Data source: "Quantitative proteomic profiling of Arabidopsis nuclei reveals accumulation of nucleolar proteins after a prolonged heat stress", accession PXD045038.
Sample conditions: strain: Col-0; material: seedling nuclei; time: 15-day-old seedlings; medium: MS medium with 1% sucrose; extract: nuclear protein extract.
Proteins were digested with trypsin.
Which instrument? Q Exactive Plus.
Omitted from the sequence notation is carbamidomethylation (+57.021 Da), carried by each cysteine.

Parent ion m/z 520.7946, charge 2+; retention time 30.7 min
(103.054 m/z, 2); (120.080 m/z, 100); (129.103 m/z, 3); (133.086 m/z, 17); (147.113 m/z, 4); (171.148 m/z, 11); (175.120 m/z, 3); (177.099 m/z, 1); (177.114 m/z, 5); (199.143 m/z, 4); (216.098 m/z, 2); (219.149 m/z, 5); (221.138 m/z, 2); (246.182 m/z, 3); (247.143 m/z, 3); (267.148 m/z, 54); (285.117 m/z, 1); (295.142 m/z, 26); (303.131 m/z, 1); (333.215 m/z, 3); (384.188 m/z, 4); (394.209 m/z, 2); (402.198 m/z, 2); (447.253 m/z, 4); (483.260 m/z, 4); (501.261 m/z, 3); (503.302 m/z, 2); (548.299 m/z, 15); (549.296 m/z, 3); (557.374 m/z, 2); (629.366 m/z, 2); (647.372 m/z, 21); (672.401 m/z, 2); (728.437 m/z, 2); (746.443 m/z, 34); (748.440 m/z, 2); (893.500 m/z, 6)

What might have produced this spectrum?
FFVVTNSVK - secure, 99%

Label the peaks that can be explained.
immonium F = 120.08 | y1-H2O = 129.10 | y1 = 147.11 | int(VV-CO) = 171.15 | int(VV) = 199.14 | int(TN) = 216.10 | int(FV-CO) = 219.15 | y2 = 246.18 | int(FV) = 247.14 | a2 = 267.15 | int(TNS-H2O) = 285.12 | b2 = 295.14 | int(TNS) = 303.13 | y3 = 333.22 | b3 = 394.21 | int(VTNS) = 402.20 | y4 = 447.25 | y5 = 548.30 | y6-H2O = 629.37 | y6 = 647.37 | y7-H2O = 728.44 | y7 = 746.44 | y8 = 893.50

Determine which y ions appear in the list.
y1, y2, y3, y4, y5, y6, y7 and y8.

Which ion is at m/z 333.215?
The ion observed at m/z 333.215 is y3. It represents the last 3 residues (SVK), charge 1+.